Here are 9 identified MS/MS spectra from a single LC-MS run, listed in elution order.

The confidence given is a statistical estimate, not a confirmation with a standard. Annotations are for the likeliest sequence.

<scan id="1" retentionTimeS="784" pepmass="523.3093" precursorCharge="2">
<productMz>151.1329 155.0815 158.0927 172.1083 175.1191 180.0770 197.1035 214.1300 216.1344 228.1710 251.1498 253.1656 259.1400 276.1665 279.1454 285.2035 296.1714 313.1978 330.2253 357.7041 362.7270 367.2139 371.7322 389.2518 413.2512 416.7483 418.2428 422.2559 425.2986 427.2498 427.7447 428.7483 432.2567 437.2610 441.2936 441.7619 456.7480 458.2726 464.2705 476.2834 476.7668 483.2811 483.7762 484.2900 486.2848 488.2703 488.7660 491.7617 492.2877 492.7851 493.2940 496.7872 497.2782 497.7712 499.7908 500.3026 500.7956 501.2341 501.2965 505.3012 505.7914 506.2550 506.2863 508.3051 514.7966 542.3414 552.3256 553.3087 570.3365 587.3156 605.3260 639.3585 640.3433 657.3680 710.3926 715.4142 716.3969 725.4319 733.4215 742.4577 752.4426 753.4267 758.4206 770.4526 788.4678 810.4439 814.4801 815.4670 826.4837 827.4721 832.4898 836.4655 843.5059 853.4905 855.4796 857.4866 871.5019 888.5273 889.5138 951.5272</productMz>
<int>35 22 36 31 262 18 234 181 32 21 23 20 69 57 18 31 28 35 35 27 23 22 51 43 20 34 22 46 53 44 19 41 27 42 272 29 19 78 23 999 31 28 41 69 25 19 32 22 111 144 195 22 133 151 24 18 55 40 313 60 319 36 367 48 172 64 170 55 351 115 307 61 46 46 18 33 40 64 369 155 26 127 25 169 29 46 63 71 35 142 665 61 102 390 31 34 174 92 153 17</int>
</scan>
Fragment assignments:
175.1191 → y1+
276.1665 → y2+
389.2518 → y3+
476.2834 → y4+
605.3260 → y5+
733.4215 → y6+
367.2139 → y6++
832.4898 → y7+
416.7483 → y7++
214.1300 → b2+
313.1978 → b3+
441.2936 → b4+
570.3365 → b5+
657.3680 → b6+
770.4526 → b7+
871.5019 → b8+
158.0927 → y1-NH3+
259.1400 → y2-NH3+
458.2726 → y4-H2O+
587.3156 → y5-H2O+
715.4142 → y6-H2O+
716.3969 → y6-NH3+
814.4801 → y7-H2O+
815.4670 → y7-NH3+
486.2848 → y8-NH3++
197.1035 → b2-NH3+
296.1714 → b3-NH3+
552.3256 → b5-H2O+
553.3087 → b5-NH3+
639.3585 → b6-H2O+
640.3433 → b6-NH3+
752.4426 → b7-H2O+
753.4267 → b7-NH3+
853.4905 → b8-H2O+
427.2498 → b8-H2O++
427.7447 → b8-NH3++
285.2035 → a3+
542.3414 → a5+
742.4577 → a7+
843.5059 → a8+
514.7966 → p-NH3++
228.1710 → int VK
Sequence: GRVKESITR (secure)
Observed mass: 1044.604 Da

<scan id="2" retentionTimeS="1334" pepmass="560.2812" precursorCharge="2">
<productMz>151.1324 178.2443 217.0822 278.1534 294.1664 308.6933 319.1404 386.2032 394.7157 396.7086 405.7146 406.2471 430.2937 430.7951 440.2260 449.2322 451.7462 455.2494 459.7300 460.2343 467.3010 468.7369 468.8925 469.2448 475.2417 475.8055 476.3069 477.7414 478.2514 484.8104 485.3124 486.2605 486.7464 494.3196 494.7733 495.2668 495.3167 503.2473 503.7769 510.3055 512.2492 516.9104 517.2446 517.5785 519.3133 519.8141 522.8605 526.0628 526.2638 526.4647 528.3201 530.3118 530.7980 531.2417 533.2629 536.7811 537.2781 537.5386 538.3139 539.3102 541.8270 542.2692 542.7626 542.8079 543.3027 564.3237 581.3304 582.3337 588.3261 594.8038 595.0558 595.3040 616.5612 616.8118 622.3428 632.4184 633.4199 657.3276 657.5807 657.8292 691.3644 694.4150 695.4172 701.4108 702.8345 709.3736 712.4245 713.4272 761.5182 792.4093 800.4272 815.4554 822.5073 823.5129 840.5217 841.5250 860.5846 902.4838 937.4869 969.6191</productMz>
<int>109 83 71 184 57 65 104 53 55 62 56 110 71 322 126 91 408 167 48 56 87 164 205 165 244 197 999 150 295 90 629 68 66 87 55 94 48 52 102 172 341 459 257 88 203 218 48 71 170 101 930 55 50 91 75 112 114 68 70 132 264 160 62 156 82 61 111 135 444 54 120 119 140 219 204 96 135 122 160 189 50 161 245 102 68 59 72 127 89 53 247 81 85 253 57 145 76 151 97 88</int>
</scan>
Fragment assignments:
294.1664 → b2+
622.3428 → b5+
709.3736 → b6+
405.7146 → b7++
449.2322 → b8++
477.7414 → b9++
691.3644 → b6-H2O+
792.4093 → b7-H2O+
396.7086 → b7-H2O++
440.2260 → b8-H2O++
468.7369 → b9-H2O++
Sequence: HRQSISTSGF (probable)
Observed mass: 1118.548 Da
Probably co-isolated: EEVKLIKKM [z=2] - y2+ 278.1534, y3+ 406.2471, y5+ 632.4184, b6+ 712.4245, b7+ 840.5217

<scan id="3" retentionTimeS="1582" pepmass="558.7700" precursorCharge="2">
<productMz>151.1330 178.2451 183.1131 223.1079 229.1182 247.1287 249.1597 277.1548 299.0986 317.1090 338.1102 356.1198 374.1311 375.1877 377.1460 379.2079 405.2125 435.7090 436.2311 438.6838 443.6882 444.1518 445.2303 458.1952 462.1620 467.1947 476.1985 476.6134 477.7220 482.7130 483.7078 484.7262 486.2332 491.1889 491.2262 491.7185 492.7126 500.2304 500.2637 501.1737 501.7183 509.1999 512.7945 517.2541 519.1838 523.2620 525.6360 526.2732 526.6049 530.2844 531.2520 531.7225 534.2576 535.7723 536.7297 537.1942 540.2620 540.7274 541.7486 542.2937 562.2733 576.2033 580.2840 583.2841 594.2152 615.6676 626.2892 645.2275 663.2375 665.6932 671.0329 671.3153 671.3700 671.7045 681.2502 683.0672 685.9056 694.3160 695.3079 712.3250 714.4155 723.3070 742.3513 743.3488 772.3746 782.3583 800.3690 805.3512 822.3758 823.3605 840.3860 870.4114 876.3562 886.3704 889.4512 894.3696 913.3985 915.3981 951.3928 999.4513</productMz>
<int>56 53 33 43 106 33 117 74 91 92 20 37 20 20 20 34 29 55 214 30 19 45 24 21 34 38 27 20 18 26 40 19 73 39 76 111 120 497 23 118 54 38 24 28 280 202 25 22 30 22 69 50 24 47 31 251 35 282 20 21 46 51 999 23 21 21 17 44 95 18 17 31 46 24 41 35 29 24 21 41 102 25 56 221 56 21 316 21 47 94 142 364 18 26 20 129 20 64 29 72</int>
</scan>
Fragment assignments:
247.1287 → y2+
375.1877 → y3+
583.2841 → y5+
712.3250 → y6+
840.3860 → y7+
277.1548 → b2+
405.2125 → b3+
534.2576 → b4+
671.3153 → b5+
742.3513 → b6+
870.4114 → b7+
435.7090 → b7++
999.4513 → b8+
500.2304 → b8++
229.1182 → y2-H2O+
694.3160 → y6-H2O+
822.3758 → y7-H2O+
823.3605 → y7-NH3+
491.2262 → b8-H2O++
491.7185 → b8-NH3++
249.1597 → a2+
Sequence: YLQEHAQEV (secure)
Observed mass: 1115.525 Da
Probably co-isolated: GGSDGYGSGRGF [z=2] - y2+ 223.1079, b4+ 317.1090, b5+ 374.1311, y3+ 379.2079, y4+ 436.2311, y5+ 523.2620, b6+ 537.1942, y6+ 580.2840, b7+ 594.2152, b8+ 681.2502, y7+ 743.3488, y8+ 800.3690, b10+ 894.3696, y9+ 915.3981, b11+ 951.3928

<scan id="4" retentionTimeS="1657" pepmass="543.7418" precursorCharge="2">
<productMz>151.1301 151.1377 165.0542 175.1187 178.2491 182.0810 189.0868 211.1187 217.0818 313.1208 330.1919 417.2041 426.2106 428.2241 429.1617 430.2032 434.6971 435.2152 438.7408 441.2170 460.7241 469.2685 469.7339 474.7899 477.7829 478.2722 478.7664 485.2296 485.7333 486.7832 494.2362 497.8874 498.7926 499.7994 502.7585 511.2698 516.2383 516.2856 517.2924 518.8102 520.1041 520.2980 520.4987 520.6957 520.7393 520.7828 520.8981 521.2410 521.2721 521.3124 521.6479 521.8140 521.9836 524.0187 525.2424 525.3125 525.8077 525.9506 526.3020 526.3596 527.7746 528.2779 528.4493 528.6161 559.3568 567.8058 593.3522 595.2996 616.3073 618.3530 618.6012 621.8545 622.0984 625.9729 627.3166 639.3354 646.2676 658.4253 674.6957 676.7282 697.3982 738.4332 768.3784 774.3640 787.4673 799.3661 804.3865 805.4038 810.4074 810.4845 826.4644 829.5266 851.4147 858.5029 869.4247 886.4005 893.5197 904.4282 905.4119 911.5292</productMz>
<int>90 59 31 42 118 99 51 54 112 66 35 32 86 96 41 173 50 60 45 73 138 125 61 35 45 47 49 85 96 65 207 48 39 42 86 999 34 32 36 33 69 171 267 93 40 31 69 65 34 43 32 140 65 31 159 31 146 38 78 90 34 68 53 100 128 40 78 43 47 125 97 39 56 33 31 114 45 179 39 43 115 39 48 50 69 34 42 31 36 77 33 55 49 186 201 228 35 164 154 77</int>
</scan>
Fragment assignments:
182.0810 → y1+
313.1208 → y2+
441.2170 → y3+
627.3166 → y5+
799.3661 → y7+
886.4005 → y8+
646.2676 → b7+
774.3640 → b8+
905.4119 → b9+
434.6971 → y8-H2O++
Sequence: AESGDSVKMY (probable)
Observed mass: 1085.469 Da
Probably co-isolated: SETELKDTY [z=2] - b2+ 217.0818, y5+ 639.3354, y6+ 768.3784, y7+ 869.4247, b8+ 904.4282

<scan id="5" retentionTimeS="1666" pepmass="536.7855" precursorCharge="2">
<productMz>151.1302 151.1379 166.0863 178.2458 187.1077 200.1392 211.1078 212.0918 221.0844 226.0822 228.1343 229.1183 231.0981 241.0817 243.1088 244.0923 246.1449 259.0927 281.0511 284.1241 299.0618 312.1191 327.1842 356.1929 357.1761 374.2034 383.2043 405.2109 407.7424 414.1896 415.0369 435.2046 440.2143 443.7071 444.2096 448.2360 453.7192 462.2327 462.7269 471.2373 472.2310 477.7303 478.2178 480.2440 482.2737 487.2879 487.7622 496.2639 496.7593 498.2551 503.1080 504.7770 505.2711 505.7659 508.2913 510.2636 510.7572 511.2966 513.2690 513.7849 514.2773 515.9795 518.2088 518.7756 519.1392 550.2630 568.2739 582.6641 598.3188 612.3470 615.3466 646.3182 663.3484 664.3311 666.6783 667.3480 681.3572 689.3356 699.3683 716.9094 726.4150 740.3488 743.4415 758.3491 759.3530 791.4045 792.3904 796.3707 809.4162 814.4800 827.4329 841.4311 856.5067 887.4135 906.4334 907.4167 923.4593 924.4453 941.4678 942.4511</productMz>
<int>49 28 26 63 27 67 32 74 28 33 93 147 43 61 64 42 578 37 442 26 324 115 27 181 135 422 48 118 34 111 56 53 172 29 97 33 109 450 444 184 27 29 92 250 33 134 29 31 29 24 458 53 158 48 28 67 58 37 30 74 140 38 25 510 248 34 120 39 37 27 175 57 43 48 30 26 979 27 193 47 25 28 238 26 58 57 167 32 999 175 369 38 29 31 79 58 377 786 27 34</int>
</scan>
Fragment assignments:
246.1449 → y2+
374.2034 → y3+
487.2879 → y4+
615.3466 → y5+
743.4415 → y6+
814.4800 → y7+
407.7424 → y7++
259.0927 → b2+
699.3683 → b6+
827.4329 → b7+
941.4678 → b8+
471.2373 → b8++
228.1343 → y2-H2O+
229.1183 → y2-NH3+
356.1929 → y3-H2O+
357.1761 → y3-NH3+
598.3188 → y5-NH3+
726.4150 → y6-NH3+
241.0817 → b2-H2O+
312.1191 → b3-H2O+
440.2143 → b4-H2O+
568.2739 → b5-H2O+
681.3572 → b6-H2O+
809.4162 → b7-H2O+
405.2109 → b7-H2O++
923.4593 → b8-H2O+
924.4453 → b8-NH3+
462.2327 → b8-H2O++
462.7269 → b8-NH3++
231.0981 → a2+
200.1392 → int AK
243.1088 → int QN
Sequence: EEAKQIQNL (secure)
Observed mass: 1071.556 Da

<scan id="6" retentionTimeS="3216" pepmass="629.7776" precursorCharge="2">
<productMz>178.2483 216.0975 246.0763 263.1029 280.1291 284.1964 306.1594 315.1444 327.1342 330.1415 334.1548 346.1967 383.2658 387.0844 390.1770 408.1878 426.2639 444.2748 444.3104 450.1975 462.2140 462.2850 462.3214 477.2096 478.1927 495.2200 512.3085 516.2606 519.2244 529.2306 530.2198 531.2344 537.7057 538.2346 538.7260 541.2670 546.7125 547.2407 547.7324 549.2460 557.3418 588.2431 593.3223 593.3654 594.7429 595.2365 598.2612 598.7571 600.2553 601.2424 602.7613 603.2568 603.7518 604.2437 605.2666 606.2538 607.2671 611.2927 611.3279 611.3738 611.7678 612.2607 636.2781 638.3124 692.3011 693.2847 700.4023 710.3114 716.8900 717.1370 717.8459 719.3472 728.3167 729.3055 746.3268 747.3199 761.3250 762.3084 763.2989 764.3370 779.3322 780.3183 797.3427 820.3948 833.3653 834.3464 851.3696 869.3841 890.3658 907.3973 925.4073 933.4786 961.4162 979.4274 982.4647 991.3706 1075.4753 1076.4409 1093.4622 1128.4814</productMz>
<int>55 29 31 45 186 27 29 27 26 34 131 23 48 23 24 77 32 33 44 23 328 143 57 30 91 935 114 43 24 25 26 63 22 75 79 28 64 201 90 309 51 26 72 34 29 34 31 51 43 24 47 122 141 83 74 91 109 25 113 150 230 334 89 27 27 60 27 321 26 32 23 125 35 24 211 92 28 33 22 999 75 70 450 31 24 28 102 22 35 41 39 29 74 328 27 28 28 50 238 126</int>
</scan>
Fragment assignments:
280.1291 → y2+
408.1878 → y3+
495.2200 → y4+
710.3114 → y6+
797.3427 → y7+
925.4073 → y8+
334.1548 → b2+
462.2140 → b3+
549.2460 → b4+
636.2781 → b5+
764.3370 → b6+
851.3696 → b7+
979.4274 → b8+
1093.4622 → b9+
263.1029 → y2-NH3+
390.1770 → y3-H2O+
477.2096 → y4-H2O+
478.1927 → y4-NH3+
605.2666 → y5-H2O+
606.2538 → y5-NH3+
692.3011 → y6-H2O+
693.2847 → y6-NH3+
779.3322 → y7-H2O+
780.3183 → y7-NH3+
907.3973 → y8-H2O+
531.2344 → b4-H2O+
746.3268 → b6-H2O+
833.3653 → b7-H2O+
834.3464 → b7-NH3+
961.4162 → b8-H2O+
1076.4409 → b9-NH3+
306.1594 → a2+
216.0975 → int QS
315.1444 → int WQ
330.1415 → int SQN
Sequence: FWQSSQSQNF (secure)
Observed mass: 1257.541 Da

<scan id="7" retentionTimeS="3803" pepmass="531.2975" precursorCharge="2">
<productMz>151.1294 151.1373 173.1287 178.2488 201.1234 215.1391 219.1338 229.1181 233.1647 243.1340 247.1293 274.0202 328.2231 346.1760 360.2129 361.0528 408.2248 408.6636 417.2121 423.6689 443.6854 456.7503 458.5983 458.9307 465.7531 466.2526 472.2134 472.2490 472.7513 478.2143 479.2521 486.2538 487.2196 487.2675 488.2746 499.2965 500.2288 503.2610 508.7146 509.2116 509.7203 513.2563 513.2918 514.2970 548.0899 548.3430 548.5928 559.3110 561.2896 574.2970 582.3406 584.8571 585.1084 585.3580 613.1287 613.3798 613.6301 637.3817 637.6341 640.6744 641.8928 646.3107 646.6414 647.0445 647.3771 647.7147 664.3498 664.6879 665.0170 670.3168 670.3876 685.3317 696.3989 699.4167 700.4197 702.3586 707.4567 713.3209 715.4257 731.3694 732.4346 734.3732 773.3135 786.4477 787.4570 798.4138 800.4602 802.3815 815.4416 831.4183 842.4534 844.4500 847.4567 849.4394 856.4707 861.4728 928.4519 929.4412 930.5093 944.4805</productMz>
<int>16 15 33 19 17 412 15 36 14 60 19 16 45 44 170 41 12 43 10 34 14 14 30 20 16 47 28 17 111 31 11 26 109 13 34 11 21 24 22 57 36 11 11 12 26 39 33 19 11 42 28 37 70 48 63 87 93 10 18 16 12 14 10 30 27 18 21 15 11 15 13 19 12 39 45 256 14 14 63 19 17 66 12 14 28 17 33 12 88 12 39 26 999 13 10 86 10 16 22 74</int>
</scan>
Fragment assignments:
215.1391 → y2+
328.2231 → y3+
732.4346 → y6+
861.4728 → y7+
201.1234 → b2+
734.3732 → b6+
847.4567 → b7+
844.4500 → y7-NH3+
173.1287 → a2+
Sequence: SLEKFEIPV (secure)
Observed mass: 1060.580 Da
Probably co-isolated: FLNQAQIEV [z=2] - y2+ 247.1293, y3+ 360.2129, y4+ 488.2746, b4+ 503.2610, y5+ 559.3110, b5+ 574.2970, b6+ 702.3586, b7+ 815.4416, b8+ 944.4805

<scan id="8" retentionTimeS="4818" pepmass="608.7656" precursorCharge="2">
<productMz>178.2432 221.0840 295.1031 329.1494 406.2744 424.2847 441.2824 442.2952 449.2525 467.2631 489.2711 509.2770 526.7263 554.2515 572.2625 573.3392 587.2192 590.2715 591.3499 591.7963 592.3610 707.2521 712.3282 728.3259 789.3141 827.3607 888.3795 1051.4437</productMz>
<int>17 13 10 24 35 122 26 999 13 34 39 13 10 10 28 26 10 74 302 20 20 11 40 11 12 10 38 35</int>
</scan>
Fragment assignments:
329.1494 → y2+
789.3141 → b6+
888.3795 → b7+
1051.4437 → b8+
Sequence: TYMETYVYF (probable)
Observed mass: 1215.517 Da

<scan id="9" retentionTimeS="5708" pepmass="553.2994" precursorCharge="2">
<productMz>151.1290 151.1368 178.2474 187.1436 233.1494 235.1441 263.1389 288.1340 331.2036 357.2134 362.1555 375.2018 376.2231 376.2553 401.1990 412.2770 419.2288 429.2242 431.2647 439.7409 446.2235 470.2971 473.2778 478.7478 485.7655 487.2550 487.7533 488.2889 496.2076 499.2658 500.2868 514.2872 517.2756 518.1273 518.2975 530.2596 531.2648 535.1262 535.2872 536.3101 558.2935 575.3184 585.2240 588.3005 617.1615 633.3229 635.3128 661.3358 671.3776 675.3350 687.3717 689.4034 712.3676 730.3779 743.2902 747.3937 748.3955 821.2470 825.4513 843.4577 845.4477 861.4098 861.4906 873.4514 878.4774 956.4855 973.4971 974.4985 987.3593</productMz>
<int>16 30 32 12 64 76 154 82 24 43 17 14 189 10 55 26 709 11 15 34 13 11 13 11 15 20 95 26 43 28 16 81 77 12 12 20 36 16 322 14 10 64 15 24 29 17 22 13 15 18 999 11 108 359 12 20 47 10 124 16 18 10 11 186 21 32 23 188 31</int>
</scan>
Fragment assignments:
233.1494 → y2+
419.2288 → y3+
518.2975 → y4+
633.3229 → y5+
730.3779 → y6+
843.4577 → y7+
263.1389 → b2+
376.2231 → b3+
473.2778 → b4+
588.3005 → b5+
687.3717 → b6+
873.4514 → b7+
974.4985 → b8+
500.2868 → y4-H2O+
712.3676 → y6-H2O+
825.4513 → y7-H2O+
956.4855 → b8-H2O+
235.1441 → a2+
288.1340 → int WT
Sequence: VYLPDVWTI (secure)
Observed mass: 1104.584 Da

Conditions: The sample was prepared from Homo sapiens. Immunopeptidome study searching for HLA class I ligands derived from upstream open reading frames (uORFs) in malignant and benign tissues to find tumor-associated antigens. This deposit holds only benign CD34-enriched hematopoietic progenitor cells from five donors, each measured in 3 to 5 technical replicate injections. Sample details: material: CD34-enriched hematopoietic progenitor cells from mobilized blood; clinical group: benign (no hematological malignancy); extract: HLA class I peptides (W6/32 immunoaffinity); method: nano-LC-MS/MS, Orbitrap Fusion Lumos, CID, positive. Sample preparation did not include digestion with a protease. How were the ions fragmented? By CID.